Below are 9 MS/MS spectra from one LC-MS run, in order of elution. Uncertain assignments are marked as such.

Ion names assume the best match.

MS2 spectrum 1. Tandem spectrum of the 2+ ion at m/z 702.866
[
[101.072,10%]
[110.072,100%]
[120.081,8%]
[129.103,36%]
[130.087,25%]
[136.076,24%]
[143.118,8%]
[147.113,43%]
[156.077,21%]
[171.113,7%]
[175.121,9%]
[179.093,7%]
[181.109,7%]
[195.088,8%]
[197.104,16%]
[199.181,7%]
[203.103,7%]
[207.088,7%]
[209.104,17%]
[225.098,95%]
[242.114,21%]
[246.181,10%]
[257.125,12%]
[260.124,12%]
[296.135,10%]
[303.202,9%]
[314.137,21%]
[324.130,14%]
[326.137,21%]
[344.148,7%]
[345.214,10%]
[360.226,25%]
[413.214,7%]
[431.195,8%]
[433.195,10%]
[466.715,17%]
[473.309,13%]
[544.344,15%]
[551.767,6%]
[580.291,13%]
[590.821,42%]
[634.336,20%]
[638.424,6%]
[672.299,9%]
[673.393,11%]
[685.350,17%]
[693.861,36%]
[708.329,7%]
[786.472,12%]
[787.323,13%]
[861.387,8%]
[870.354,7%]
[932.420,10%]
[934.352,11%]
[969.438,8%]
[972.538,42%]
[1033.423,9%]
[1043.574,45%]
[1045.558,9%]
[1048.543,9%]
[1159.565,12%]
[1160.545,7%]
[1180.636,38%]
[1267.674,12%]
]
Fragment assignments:
H immonium: 110.072
b2: 225.098
y11: 1043.574
y1: 147.113
y10: 972.538
y12^2: 590.821
y12: 1180.636
y1-H2O: 129.103
precursor-H2O^2: 693.861
y4: 360.226
y1-NH3: 130.087
y13^2: 634.336
b9^2: 466.715
int HA: 209.104
a2: 197.104
y6: 544.344
y5: 473.309
y13: 1267.674
y8: 786.472
y7: 673.393
b9: 932.420
b4: 433.195
int SHA: 296.135
y2: 246.181
y3: 303.202
int LG-CO: 143.118
b8^2: 431.195
b8: 861.387
b2-H2O: 207.088
int LG: 171.113
b3-H2O: 344.148
int HA-CO: 181.109
b11^2: 551.767
Rank 1: HSHAGELEALGGVK - firm
Calculated mass: 1403.7157 Da
Matched intensity: 68%
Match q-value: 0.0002
Stretches of unproven order: G5-E6

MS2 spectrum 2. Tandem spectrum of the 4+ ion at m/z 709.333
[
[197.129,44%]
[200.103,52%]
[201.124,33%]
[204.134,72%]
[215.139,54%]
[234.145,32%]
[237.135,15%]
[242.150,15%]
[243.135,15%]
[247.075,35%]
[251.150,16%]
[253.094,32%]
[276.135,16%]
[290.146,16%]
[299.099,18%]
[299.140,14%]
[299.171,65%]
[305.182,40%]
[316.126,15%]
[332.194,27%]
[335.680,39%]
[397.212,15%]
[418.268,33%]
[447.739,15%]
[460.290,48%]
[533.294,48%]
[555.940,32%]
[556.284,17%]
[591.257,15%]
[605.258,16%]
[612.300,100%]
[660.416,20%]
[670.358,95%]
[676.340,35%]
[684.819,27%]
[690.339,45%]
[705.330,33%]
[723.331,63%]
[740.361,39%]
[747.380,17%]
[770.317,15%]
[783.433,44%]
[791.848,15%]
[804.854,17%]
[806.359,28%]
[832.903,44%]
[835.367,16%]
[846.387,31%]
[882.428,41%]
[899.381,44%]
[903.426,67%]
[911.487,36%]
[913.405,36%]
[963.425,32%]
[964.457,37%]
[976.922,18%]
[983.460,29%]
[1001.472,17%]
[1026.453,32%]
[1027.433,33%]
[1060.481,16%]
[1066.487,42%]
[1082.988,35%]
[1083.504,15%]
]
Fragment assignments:
y6: 670.358
y2: 204.134
b3: 299.171
y5: 533.294
y7: 783.433
y3: 305.182
y6^2: 335.680
y8: 911.487
b18^2: 1082.988
y4: 418.268
y4-NH3^2: 201.124
b17^2: 1026.453
b20^3: 806.359
b13^2: 804.854
y8-NH3^2: 447.739
Rank 1: VAQLEAQC[Propionamide]QEPC[Propionamide]KDTVQIHDITGK and a calcium ion in place of two protons (+37.947 Da), position not fixed by the fragments - tentative

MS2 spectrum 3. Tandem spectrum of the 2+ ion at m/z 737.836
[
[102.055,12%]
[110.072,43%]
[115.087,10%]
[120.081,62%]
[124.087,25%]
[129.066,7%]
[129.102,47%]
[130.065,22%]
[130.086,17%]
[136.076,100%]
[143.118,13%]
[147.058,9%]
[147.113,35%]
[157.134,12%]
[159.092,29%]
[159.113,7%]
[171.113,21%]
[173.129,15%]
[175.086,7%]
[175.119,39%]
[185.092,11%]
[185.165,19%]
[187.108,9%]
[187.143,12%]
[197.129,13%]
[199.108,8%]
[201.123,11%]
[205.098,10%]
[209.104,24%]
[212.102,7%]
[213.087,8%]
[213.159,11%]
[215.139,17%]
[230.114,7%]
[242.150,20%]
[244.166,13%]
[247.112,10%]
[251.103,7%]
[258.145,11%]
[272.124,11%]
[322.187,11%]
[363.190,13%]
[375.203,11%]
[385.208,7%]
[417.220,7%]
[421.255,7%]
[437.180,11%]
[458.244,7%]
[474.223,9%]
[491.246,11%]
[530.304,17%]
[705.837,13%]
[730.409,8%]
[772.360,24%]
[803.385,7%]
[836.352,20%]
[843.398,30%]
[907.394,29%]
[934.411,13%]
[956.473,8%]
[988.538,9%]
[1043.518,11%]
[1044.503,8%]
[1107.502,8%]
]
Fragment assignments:
Y immonium: 136.076
F immonium: 120.081
y1: 175.119
y8-CH4SO: 843.398
y8: 907.394
y7-CH4SO: 772.360
int IAG: 242.150
y7: 836.352
precursor-CH4SO^2: 705.837
y10-CH4SO: 1043.518
b4-H2O: 437.180
b2: 205.098
y9-CH4SO: 956.473
y10: 1107.502
Rank 1: FGYSIAGNM[Oxidation]DLDR - fair

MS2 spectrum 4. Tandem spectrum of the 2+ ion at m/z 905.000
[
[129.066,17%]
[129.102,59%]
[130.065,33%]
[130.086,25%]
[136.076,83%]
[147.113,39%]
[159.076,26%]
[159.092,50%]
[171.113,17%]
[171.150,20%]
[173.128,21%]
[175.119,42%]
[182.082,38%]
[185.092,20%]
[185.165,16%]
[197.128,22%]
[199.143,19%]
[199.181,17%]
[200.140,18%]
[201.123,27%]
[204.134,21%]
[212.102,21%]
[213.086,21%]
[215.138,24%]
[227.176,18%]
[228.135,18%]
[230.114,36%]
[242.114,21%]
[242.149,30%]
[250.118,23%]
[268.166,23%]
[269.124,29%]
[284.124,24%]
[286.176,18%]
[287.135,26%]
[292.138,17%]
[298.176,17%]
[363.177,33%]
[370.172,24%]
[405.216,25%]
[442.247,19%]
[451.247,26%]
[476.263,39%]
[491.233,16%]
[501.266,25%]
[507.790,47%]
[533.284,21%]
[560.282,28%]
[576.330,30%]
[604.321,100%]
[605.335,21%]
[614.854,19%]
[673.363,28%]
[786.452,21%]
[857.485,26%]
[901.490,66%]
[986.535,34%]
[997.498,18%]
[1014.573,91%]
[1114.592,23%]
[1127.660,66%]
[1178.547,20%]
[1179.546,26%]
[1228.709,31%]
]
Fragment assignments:
b7: 604.321
b11: 1014.573
Y immonium: 136.076
b10: 901.490
b12: 1127.660
b11^2: 507.790
b5: 476.263
y1: 182.082
b4: 363.177
b13: 1228.709
int ALG: 242.149
a7: 576.330
int GTQ-H2O: 269.124
b10^2: 451.247
int GTQ: 287.135
y3-H2O: 405.216
b6: 533.284
b10-H2O^2: 442.247
b13^2: 614.854
int PSL: 298.176
b3: 292.138
Rank 1: GPHALGAPSLLLTGTQLY - firm
Calculated mass: 1807.9832 Da
Matched intensity: 45%
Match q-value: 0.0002
Stretches of unproven order: G1-H3, P8-L10, G14-L17

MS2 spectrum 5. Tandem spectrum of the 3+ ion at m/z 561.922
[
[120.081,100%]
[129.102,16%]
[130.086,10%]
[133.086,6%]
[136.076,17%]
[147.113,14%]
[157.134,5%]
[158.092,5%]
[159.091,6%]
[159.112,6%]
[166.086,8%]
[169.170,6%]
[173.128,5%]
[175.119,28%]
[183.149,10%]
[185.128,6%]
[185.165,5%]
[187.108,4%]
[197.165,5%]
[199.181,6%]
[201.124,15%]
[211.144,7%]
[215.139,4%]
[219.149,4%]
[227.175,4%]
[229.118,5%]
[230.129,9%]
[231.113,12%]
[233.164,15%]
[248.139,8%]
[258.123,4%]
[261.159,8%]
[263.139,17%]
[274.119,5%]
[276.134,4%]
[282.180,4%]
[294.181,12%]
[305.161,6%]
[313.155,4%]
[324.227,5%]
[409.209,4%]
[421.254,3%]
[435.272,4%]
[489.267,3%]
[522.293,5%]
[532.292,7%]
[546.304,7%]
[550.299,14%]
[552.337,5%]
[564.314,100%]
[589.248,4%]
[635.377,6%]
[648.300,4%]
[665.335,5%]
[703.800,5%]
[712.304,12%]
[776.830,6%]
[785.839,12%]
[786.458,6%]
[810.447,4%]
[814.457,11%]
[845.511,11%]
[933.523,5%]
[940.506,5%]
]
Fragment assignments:
F immonium: 120.081
y1: 175.119
Y immonium: 136.076
a2: 233.164
y4: 550.299
y12^2: 785.839
y11^2: 712.304
b2: 261.159
y4-H2O: 532.292
y12-H2O^2: 776.830
y1-NH3: 158.092
y5-NH3: 648.300
y9-H2O^2: 589.248
y3: 421.254
b4: 489.267
Rank 1: IFVEESIYDEFVR with a calcium ion in place of two protons (+37.947 Da) (unlocalised) - good

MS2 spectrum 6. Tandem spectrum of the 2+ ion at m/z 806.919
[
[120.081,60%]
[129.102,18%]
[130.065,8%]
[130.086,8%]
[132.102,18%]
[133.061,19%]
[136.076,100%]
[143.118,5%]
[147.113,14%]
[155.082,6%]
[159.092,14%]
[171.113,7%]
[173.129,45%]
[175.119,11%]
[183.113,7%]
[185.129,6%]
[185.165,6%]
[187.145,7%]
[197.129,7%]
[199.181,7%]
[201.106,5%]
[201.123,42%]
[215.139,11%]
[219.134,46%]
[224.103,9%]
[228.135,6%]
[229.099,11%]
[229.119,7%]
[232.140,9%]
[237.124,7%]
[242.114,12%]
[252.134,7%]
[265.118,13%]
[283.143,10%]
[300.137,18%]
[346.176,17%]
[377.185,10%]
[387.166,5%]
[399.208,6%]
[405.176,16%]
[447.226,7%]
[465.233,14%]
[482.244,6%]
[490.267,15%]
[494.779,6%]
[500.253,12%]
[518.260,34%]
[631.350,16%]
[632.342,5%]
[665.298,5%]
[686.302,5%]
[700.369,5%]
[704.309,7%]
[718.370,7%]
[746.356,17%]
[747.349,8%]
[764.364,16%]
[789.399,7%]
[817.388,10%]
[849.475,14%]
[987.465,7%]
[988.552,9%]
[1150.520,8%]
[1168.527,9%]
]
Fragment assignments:
Y immonium: 136.076
y2: 219.134
a2: 173.129
b2: 201.123
int PGSYL: 518.260
y1: 132.102
int PMA: 300.137
b7-H2O: 746.356
b3-H2O: 346.176
b7: 764.364
int PGSY: 405.176
y8: 849.475
b4: 465.233
int TY: 265.118
int PGS: 242.114
int PM: 229.099
int PGS-H2O: 224.103
b11: 1168.527
b11-H2O: 1150.520
int TY-CO: 237.124
b10-H2O: 987.465
b2-H2O: 183.113
b4-H2O: 447.226
int PG: 155.082
int PM-CO: 201.106
Rank 1: VTYTPMAPGSYLISI - good
Calculated mass: 1611.8218 Da
Matched intensity: 56%
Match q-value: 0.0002
Stretches of unproven order: V1-T2, Y3-T4, P5-A7, P8-Y11

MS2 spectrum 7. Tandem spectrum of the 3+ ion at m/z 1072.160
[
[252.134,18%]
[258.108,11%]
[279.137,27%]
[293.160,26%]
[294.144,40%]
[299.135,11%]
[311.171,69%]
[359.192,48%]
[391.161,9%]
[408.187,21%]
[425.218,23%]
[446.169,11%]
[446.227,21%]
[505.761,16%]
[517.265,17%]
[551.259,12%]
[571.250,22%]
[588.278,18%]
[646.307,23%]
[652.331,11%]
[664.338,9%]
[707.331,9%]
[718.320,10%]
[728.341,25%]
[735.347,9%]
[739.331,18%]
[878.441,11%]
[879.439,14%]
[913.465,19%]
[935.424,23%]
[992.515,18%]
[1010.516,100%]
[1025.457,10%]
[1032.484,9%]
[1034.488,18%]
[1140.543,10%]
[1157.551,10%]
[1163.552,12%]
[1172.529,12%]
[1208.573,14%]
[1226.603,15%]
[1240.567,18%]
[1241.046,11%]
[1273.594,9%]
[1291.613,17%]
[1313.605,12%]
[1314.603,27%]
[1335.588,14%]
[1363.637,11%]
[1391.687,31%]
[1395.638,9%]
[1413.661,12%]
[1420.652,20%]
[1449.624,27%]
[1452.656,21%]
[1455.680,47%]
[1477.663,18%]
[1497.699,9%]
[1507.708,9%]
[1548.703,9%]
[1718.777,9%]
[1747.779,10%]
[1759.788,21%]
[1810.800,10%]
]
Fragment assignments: none
Rank 1: no confident match

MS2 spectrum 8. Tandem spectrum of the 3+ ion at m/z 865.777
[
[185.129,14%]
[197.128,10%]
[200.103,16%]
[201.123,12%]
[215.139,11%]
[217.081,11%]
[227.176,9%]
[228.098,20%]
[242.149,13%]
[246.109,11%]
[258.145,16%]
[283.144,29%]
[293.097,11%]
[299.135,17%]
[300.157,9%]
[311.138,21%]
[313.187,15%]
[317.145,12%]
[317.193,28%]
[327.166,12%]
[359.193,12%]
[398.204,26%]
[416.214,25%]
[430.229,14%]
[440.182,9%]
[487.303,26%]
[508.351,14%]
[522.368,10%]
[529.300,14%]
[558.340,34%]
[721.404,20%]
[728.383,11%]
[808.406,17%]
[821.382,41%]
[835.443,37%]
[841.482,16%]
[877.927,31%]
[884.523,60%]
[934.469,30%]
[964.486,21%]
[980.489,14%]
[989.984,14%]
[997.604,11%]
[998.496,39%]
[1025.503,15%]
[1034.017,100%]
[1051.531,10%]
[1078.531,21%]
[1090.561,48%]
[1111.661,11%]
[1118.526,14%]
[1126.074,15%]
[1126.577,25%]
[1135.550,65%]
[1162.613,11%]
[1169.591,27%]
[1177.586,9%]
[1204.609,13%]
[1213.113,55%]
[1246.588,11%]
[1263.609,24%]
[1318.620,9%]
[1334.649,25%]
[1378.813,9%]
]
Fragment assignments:
y20^2: 1034.017
y11: 1135.550
y24^2: 1213.113
y21^2: 1090.561
y16^2: 821.382
y19^2: 998.496
y8: 835.443
y6: 558.340
y17^2: 877.927
y18^2: 934.469
y3: 317.193
y23^2: 1169.591
b5-H2O: 398.204
y5: 487.303
b5: 416.214
y13: 1334.649
y22^2 M+1: 1126.577
y12: 1263.609
y9: 964.486
y10: 1078.531
int SSA-H2O: 228.098
y7: 721.404
int AQ: 200.103
b3: 258.145
b9: 841.482
int IAQ: 313.187
y22^2: 1126.074
y20-NH3^2: 1025.503
y19-NH3^2: 989.984
y11-NH3: 1118.526
int AI: 185.129
b6: 529.300
y24-NH3^2: 1204.609
int QL: 242.149
b4-H2O: 327.166
int SSAI: 359.193
int SSA: 246.109
y12-NH3: 1246.588
b12: 1162.613
int LL: 227.176
Rank 1: AVSSAIAQLLGEVAQGNENYAGIAAR + a sodium ion in place of a proton (+21.982 Da) (site open) - good

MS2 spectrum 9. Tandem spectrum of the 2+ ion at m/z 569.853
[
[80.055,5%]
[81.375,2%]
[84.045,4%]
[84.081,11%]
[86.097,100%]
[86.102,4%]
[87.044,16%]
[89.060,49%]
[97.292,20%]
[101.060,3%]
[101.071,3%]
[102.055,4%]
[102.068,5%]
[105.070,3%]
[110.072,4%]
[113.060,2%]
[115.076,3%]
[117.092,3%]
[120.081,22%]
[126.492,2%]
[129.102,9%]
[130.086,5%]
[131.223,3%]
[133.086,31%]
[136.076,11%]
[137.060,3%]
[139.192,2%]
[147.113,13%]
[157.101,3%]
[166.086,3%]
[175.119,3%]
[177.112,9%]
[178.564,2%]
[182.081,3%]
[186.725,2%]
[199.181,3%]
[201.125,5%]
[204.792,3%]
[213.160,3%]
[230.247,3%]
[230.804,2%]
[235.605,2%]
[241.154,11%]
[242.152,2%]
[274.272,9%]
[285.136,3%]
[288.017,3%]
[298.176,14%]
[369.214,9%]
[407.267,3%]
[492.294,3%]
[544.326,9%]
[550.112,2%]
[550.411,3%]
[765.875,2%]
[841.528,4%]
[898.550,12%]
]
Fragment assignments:
L/I immonium: 86.097
F immonium: 120.081
b3: 298.176
y1: 147.113
y8: 898.550
K-NH3 immonium: 84.081
b2: 241.154
y1-H2O: 129.102
b4: 369.214
y4: 544.326
y1-NH3: 130.086
y7: 841.528
H immonium: 110.072
a2: 213.160
int HF: 285.136
y3: 407.267
int LGA: 242.152
Rank 1: [Formyl]-VLGALLHFLK - good
Calculated mass: 1137.6910 Da
Matched intensity: 49%
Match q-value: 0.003
Stretches of unproven order: V1-L2, F8-L9

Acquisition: The sample was sourced from Homo sapiens. Sample conditions: material: cerebral thrombus; clinical group: acute ischemic stroke with large vessel occlusion; treatment: mechanical thrombectomy; extract: gel portion 130-40 kDa, in-gel tryptic digest. Enzyme used for proteolysis: trypsin. Spectra from Q Exactive, fragmentation method HCD.